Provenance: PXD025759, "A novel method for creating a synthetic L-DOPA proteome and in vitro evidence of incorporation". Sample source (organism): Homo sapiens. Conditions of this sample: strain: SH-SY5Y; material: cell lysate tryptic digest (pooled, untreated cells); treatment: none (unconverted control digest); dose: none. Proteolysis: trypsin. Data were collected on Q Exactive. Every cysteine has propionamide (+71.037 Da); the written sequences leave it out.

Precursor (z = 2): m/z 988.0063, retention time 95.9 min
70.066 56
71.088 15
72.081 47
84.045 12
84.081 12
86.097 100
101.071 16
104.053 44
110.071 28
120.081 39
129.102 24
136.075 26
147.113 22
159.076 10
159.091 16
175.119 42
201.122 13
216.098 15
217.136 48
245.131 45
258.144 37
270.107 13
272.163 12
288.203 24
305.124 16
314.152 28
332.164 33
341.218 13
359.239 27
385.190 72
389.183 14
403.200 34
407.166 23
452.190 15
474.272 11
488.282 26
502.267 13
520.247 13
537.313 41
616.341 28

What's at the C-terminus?
R (arginine).

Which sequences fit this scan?
MLSAVSQQVQCIQEALR
Certainty: confident

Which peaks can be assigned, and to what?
{"y_1": 175.119, "y_2": 288.203, "y_3": 359.239, "y_4": 488.282, "y_5": 616.341, "b_2": 245.131, "b_3": 332.164, "b_4": 403.200, "b_5": 502.267, "b_3-H2O": 314.152, "b_4-H2O": 385.190, "a_2": 217.136, "a_5": 474.272, "internal SA": 159.076, "internal LS": 201.122, "internal SQ": 216.098, "internal SAV": 258.144, "internal LSA": 272.163, "immonium V": 72.081, "immonium E-H2O": 84.045, "immonium L/I": 86.097, "immonium Q": 101.071, "immonium M": 104.053}

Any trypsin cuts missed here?
No site was missed.

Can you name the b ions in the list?
b2, b3, b4 and b5.

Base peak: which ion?
That peak, m/z 86.097, is immonium L/I: the immonium ion of leucine or isoleucine.